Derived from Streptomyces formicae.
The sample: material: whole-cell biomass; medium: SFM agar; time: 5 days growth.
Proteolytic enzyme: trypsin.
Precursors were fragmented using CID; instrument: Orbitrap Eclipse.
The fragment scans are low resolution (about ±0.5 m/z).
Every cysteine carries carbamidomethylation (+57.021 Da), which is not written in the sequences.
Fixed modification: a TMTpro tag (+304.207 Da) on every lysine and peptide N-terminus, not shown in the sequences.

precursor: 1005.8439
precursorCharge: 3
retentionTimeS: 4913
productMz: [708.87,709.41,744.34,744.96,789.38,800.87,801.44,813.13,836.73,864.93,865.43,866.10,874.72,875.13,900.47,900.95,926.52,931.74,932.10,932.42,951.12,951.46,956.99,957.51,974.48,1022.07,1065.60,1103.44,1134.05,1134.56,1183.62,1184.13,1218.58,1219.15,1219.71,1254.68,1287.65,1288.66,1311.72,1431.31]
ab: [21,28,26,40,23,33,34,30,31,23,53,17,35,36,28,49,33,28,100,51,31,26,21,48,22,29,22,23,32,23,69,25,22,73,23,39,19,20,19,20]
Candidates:
1. RGTGSPQATQQALQALESHVAANGDGF, fairly confident, 90%
Modifications: only the fixed ones
Formula: C121[13C]7H204N38[15N]2O44
Calculated mass: 3014.5131 Da
Matched intensity: 54%
Bonds covered: 14 of 26
Species: Streptomyces formicae
Termini: one end was not made by the enzyme
Residues the ladder does not order: R1-Q10, Q11-A12, S18-H19, G24-D25
Interpreted peaks: 744.34 (b12++), 789.38 (b20+++), 801.44 (b13++), 813.13 (b21+++), 836.73 (b22+++), 865.43 (b14++), 874.72 (b23+++), 900.95 (b15++), 932.10 (b25+++), 951.12 (b26+++), 957.51 (b16++), 974.48 (y10), 1103.44 (y11), 1134.05 (b19++), 1183.62 (b20++), 1219.15 (b21++), 1287.65 (y13), 1288.66 (b10)